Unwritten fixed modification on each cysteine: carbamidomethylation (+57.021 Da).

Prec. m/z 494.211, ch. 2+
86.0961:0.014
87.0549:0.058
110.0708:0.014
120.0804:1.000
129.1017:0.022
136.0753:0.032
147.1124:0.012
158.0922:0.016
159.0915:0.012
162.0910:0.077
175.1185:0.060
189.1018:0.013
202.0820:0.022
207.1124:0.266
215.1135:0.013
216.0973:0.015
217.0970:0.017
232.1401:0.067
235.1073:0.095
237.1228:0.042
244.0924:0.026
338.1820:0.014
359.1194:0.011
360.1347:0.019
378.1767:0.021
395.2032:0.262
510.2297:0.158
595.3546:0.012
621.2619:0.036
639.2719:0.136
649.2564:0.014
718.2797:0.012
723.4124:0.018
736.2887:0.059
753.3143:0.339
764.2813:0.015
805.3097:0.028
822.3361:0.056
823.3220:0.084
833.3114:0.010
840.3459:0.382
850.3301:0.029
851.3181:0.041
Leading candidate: FSNEDYGR
Estimated probability: 0.99
Lower-ranked matches: none found
PTMs: none
Elemental formula: C42H58N12O16
Calculated monoisotopic mass: 986.4094 Da
Matched intensity: 89%
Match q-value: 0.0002
Specificity: one end was not made by the enzyme
Order taken from the database: none
Explained peaks:
  175.1185 y1
  232.1401 y2
  395.2032 y3
  510.2297 y4
  639.2719 y5
  753.3143 y6
  840.3459 y7
  235.1073 b2
  158.0922 y1-NH3
  215.1135 y2-NH3
  378.1767 y3-NH3
  621.2619 y5-H2O
  736.2887 y6-NH3
  822.3361 y7-H2O
  823.3220 y7-NH3
  217.0970 b2-H2O
  207.1124 a2
  202.0820 internal-SN
  216.0973 internal-NE-CO
  244.0924 internal-NE
  359.1194 internal-NED
  87.0549 imm. N
  120.0804 imm. F
  136.0753 imm. Y

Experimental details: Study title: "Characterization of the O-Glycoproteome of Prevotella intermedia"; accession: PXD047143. Species: Prevotella intermedia ATCC 25611 = DSM 20706. Experimental condition: strain: ATCC 25611. The sample was digested using trypsin. Analysis was carried out on Orbitrap Fusion Lumos.